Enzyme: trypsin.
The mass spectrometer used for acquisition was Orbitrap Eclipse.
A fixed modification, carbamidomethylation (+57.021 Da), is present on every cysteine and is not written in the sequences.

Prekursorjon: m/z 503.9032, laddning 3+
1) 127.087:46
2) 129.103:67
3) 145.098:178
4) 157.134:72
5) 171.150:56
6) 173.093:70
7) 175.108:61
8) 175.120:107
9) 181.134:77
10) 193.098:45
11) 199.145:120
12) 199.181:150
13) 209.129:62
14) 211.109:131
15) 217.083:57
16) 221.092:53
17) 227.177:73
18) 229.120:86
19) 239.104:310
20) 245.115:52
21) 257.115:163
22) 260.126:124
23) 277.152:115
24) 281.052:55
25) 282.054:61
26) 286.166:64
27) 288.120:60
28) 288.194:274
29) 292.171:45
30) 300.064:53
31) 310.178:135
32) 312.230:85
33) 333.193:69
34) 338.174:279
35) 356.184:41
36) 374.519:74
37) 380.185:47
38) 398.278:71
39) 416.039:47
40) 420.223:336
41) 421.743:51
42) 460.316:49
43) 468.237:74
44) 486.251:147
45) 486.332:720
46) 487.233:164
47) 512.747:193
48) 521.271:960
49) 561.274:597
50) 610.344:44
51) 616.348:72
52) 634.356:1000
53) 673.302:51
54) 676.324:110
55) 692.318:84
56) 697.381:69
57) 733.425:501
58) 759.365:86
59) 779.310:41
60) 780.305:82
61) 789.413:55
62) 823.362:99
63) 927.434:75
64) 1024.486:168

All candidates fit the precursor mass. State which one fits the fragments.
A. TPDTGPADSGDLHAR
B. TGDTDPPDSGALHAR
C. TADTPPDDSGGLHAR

C, sequence TADTPPDDSGGLHAR. Count of matched b and y ions: 1 for A, 2 for B and 9 for C.

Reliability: very high
Identified fragments:
145.098	a2
173.093	b2
175.120	y1
260.126	a3
288.120	b3
512.747	y10(2+)
561.274	y11(2+)
610.344	y6
697.381	y7
927.434	y9
1024.486	y10